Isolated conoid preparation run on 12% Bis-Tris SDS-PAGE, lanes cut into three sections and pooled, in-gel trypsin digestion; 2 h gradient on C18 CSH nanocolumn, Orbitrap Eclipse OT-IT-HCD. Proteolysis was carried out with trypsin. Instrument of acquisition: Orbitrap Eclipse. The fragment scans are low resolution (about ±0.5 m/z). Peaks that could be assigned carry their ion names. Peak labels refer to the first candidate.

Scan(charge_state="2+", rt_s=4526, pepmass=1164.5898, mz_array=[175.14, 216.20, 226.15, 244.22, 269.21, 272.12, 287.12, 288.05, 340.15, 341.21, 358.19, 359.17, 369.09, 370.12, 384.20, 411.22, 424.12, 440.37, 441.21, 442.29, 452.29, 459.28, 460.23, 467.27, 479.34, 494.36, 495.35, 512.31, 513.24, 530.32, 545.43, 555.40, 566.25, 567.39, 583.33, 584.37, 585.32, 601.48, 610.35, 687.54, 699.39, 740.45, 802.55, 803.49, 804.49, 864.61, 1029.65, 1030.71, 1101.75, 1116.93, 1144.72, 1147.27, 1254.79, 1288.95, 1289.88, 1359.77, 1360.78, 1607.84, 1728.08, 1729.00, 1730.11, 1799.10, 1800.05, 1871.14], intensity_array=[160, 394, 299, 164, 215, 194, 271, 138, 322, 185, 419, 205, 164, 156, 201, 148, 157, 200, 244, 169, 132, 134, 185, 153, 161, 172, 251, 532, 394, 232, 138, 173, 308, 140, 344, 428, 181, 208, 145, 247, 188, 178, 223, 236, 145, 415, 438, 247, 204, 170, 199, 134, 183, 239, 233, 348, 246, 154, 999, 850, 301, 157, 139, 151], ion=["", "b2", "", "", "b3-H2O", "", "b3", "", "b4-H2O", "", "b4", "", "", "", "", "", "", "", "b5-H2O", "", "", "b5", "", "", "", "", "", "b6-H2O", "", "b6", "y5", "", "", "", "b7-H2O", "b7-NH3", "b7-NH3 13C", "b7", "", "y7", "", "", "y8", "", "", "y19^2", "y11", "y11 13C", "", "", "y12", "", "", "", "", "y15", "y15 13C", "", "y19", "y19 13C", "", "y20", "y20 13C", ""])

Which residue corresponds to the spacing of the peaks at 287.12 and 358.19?
For a gap of 71.07, the match is alanine (A), with residue mass 71.04.

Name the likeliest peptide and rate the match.
NTAATAAPAAEAGSDGGLDAAATLLK - 0.99

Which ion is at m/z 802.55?
m/z 802.55 is y8: the last 8 residues (DAAATLLK), charge 1+.

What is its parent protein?
Uncharacterized protein (TGME49_254570, S8GSZ6), residues 1240 to 1265.